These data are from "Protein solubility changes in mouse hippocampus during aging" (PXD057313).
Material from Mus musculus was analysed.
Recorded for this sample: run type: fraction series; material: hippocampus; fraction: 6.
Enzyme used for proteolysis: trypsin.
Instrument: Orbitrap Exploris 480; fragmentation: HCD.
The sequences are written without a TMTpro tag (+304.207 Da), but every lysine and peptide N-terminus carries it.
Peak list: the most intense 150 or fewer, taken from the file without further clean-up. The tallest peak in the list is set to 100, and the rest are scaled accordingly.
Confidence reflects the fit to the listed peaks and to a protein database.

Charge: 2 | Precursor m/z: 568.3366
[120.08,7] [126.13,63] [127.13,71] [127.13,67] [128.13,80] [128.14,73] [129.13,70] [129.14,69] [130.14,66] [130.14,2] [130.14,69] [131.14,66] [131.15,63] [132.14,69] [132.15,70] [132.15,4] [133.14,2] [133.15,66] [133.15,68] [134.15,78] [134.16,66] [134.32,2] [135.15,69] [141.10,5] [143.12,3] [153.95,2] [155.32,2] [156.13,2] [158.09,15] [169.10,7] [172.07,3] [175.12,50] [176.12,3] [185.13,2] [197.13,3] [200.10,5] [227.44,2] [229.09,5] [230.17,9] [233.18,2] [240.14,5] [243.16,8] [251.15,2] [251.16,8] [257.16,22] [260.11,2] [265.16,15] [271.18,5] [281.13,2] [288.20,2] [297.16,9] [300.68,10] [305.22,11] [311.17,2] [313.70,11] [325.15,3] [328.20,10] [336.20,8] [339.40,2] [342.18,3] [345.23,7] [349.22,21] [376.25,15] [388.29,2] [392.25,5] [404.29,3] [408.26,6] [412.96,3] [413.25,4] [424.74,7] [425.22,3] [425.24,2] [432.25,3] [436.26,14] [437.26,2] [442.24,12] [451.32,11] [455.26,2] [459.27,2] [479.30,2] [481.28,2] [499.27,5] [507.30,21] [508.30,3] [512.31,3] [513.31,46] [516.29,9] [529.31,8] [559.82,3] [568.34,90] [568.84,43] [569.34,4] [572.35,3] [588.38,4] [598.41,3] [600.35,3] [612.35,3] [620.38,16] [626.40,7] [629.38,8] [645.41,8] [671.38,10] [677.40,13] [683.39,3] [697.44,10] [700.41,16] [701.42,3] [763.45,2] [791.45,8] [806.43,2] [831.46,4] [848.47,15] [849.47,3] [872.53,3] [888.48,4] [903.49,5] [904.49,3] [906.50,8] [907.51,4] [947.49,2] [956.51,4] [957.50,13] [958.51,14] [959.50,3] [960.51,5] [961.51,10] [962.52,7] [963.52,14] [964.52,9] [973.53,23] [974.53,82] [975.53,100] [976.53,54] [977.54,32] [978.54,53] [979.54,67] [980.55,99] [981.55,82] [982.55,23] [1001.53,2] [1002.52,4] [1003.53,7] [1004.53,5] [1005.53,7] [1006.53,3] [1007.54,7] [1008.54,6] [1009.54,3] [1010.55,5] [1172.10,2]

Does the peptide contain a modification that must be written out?
No, none to report.

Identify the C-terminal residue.
It is arginine (R).

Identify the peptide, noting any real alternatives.
MALGNGLR
Certainty: 0.99

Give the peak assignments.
{"175.12": "y1", "288.20": "y2", "345.23": "y3", "459.27": "y4", "516.29": "y5", "629.38": "y6", "700.41": "y7", "436.26": "b1", "507.30": "b2", "620.38": "b3", "677.40": "b4", "791.45": "b5", "848.47": "b6", "158.09": "y1-17", "271.18": "y2-17", "328.20": "y3-17", "442.24": "y4-17", "499.27": "y5-17", "612.35": "y6-17", "683.39": "y7-17", "408.26": "a1", "479.30": "a2", "763.45": "a5", "559.82": "parent-17^2+", "568.34": "parent^2+", "229.09": "internal-GNG", "342.18": "internal-LGNG", "305.22": "whole tag", "126.13": "reporter", "127.13": "reporter", "127.13": "reporter", "128.13": "reporter", "128.14": "reporter", "129.13": "reporter", "129.14": "reporter", "130.14": "reporter", "130.14": "reporter", "130.14": "reporter", "131.14": "reporter", "131.15": "reporter", "132.14": "reporter", "132.15": "reporter", "132.15": "reporter", "133.14": "reporter", "133.15": "reporter", "133.15": "reporter", "134.15": "reporter", "134.16": "reporter", "135.15": "reporter", "176.12": "y1 isotope", "437.26": "b1 isotope", "508.30": "b2 isotope", "568.84": "parent^2+ isotope", "569.34": "parent^2+ 2nd isotope", "701.42": "y7 isotope", "849.47": "b6 isotope"}

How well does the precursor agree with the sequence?
Expected m/z 568.3325; deviation +7.3 ppm.

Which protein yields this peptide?
Long-chain fatty acid transport protein 4 (Slc27a4, Q91VE0), residues 357 to 364.